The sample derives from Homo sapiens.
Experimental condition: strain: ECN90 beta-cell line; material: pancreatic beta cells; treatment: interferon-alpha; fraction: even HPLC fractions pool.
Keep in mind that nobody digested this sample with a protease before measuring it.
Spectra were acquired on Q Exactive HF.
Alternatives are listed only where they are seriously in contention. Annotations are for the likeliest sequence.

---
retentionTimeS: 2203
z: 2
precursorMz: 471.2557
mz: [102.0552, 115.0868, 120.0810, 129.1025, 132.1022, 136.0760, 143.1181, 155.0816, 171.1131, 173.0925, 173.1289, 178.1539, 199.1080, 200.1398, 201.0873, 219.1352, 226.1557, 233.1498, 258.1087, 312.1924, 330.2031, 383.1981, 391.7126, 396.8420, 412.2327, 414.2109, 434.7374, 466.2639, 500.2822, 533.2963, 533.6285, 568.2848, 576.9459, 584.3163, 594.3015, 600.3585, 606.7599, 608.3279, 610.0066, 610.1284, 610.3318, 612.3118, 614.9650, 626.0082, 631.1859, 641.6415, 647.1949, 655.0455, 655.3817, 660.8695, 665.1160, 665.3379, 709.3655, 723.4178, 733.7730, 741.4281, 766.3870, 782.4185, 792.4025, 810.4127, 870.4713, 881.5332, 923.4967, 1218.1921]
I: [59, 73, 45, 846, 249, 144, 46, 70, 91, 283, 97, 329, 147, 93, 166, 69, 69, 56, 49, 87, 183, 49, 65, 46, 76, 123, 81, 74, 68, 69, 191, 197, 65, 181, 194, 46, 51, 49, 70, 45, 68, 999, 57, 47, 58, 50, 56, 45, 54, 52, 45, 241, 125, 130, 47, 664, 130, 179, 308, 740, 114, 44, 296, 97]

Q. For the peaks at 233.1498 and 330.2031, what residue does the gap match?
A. Spacing 97.0533 -> proline (P), residue mass 97.0528.

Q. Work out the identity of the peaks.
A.
132.1022 y1
233.1498 y2
330.2031 y3
741.4281 y7
870.4713 y8
201.0873 b2
258.1087 b3
414.2109 b4
612.3118 b6
709.3655 b7
810.4127 b8
312.1924 y3-18
723.4178 y7-18
594.3015 b6-18
792.4025 b8-18
173.0925 a2
584.3163 a6
782.4185 a8
171.1131 int. PT-28
199.1080 int. PT
412.2327 int. GRPT
102.0552 imm(E)

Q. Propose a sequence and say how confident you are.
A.
- AEGRPTPTI (near certain, 99%)

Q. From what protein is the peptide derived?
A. Roundabout homolog 1 (ROBO1, Q9Y6N7), residues 91 to 99; the same sequence is also encoded elsewhere (other genes: 1).

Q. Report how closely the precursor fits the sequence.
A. Calculated m/z 471.2562 implies an error of -1.0 ppm.